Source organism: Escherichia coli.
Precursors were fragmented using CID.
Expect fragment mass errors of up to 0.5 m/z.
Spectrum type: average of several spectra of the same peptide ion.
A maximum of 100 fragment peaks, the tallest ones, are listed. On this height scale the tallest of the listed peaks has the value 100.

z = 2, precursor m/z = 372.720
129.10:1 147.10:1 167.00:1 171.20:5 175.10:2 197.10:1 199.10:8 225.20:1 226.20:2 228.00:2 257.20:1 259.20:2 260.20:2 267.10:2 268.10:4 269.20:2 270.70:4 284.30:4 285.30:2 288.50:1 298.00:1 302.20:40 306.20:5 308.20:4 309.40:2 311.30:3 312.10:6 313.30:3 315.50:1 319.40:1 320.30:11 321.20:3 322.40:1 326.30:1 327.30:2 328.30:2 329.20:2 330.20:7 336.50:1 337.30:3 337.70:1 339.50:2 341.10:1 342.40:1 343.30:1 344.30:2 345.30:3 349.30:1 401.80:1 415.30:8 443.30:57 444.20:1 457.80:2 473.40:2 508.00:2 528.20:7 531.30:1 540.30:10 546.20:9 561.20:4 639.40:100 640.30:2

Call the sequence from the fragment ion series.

Precursor neutral mass is 743.425 Da (m/z 372.720, charge state 2+).

Starting from a proton (1.007), the b series reads from the N-terminus:
b2 199.10: +198.09 = a gap consistent with P + T, or V + V
b3 330.20: +131.10 = M
b4 443.30: +113.10 = L/I
b5 540.30: +97.00 = P
b6 639.40: +99.10 = V
Subtracting water and the last b ion from MH+: 87.02 = S

That gives <gap 198.09>MLPVS; these steps do not settle the rest. Mass does not tell L from I, so L stands for either.

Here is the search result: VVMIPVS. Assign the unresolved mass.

198.09 Da is VV, whose residues add up to 198.137.
The peptide's calculated mass is 743.425 Da.

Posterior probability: 99%
Peak annotations: y_4 at 415.30, y_5 at 546.20, b_2 at 199.10, b_3 at 330.20, b_4 at 443.30, b_5 at 540.30, b_6 at 639.40, y_5-H2O at 528.20, b_3-H2O at 312.10, a_2 at 171.20, y_3 or a_3 at 302.20, b_4 13C at 444.20, b_6 13C at 640.30